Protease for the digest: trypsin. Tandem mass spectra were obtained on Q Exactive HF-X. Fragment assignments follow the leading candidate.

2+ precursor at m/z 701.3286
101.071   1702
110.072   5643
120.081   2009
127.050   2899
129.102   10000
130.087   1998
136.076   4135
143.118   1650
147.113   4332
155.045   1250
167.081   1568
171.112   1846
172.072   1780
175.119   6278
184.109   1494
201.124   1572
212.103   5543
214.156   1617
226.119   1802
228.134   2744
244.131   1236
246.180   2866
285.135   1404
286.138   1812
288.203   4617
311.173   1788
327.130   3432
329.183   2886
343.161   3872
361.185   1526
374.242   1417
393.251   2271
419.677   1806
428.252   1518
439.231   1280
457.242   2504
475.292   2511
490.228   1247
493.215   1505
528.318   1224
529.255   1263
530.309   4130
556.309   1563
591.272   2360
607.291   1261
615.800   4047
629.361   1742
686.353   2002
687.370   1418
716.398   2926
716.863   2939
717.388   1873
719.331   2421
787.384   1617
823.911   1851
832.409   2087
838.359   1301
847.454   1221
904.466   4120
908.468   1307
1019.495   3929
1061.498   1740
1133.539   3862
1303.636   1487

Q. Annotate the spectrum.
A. 129.102 y1-H2O | 110.072 immonium H | 147.113 y1 | 530.309 y4 | 904.466 y8 | 615.800 y11++ | 1019.495 y9 | 1133.539 y10 | 327.130 int. PND | 716.398 y6 | 246.180 y2 | 393.251 y3 | 120.081 immonium F | 130.087 y1-NH3 | 172.072 b2 | 607.291 y11-NH3++ | 155.045 b2-NH3 | 847.454 y7

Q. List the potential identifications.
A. GNPNDGMSVHFVK
Probability correct: 99%
Competing matches: nothing close
Another precursor seems to contribute: GDLGIVDKGGKNDLQTEADR/3 at m/z 701.02, with 175.119 y1 | 286.138 b3 | 343.161 b4 | 361.185 y3 | 490.228 y4 | 591.272 y5 | 719.331 y6